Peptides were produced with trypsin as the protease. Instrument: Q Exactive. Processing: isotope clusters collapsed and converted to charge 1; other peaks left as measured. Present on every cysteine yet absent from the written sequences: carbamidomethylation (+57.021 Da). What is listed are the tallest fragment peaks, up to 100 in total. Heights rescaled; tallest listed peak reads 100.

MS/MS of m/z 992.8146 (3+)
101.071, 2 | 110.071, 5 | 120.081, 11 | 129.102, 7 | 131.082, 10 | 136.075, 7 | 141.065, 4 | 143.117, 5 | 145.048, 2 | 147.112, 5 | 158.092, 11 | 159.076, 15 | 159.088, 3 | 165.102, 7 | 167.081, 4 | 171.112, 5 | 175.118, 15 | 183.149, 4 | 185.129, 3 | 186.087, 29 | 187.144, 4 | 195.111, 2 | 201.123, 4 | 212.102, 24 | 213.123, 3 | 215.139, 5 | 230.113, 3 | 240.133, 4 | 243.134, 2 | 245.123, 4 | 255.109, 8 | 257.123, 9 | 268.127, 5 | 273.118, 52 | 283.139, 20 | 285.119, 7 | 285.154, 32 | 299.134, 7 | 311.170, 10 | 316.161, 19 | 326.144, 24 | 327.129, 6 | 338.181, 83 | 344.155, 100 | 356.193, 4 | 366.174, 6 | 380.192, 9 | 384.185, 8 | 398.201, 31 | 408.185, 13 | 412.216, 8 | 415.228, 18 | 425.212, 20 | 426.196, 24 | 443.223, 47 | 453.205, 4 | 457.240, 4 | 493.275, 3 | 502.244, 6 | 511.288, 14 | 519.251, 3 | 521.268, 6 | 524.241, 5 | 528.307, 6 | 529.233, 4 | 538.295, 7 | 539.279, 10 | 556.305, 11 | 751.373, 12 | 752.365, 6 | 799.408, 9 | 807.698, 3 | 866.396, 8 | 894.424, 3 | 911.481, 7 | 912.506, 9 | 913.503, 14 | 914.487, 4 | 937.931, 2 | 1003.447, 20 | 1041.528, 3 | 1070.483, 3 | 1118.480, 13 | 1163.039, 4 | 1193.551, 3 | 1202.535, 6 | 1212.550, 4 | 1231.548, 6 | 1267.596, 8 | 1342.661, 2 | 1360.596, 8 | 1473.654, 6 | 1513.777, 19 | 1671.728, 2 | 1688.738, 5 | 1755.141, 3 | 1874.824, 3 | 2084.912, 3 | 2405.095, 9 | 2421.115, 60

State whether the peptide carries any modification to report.
No, nothing to report.

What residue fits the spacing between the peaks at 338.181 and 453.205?
Between the peaks lies a gap of 115.024, matching aspartate (D), for which the residue mass is 115.027.

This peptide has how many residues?
A total of 27 residues.

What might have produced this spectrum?
SANAVLPNATYSVNTLEIDHDNLADYR
ID confidence: 99%

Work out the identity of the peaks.
110.07 immonium H, 131.08 a2, 136.08 immonium Y, 141.07 b2-H2O, 143.12 internal-AV-CO, 158.09 y1-NH3, 159.08 b2, 171.11 internal-AV, 175.12 y1, 185.13 internal-LA, 186.09 internal-AN, 187.14 internal-TL-CO, 212.10 internal-PN, 215.14 internal-TL, 243.13 internal-LE, 245.12 a3, 255.11 b3-H2O, 257.12 internal-ANA, 273.12 b3, 283.14 internal-PNA, 285.15 internal-NAV, 316.16 a4, 326.14 b4-H2O, 327.13 b4-NH3, 338.18 y2, 344.16 b4, 356.19 internal-ANAV, 366.17 internal-IDH, 384.19 internal-PNAT, 415.23 a5, 425.21 b5-H2O, 426.20 b5-NH3, 443.22 b5, 453.21 y3, 524.24 y4, 528.31 a6, 538.30 b6-H2O, 539.28 b6-NH3, 556.31 b6, 751.37 y6, 866.40 y7, 894.42 y15^2+, 937.93 y16^2+, 1003.45 y8, 1118.48 y9, 1202.54 y21-NH3^2+, 1231.55 y10, 1267.60 y22^2+, 1360.60 y11, 1671.73 y14-NH3, 2421.12 y21

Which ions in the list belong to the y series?
y1, y2, y3, y4, y6, y7, y8, y9, y10, y11, y15, y16, y21 and y22.

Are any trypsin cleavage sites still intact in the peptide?
Missed sites: 0.

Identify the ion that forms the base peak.
m/z 344.155: b4, the first 4 residues (SANA), charge 1+.

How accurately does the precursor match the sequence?
m/z (calc) = 992.8160; error = -1.4 ppm.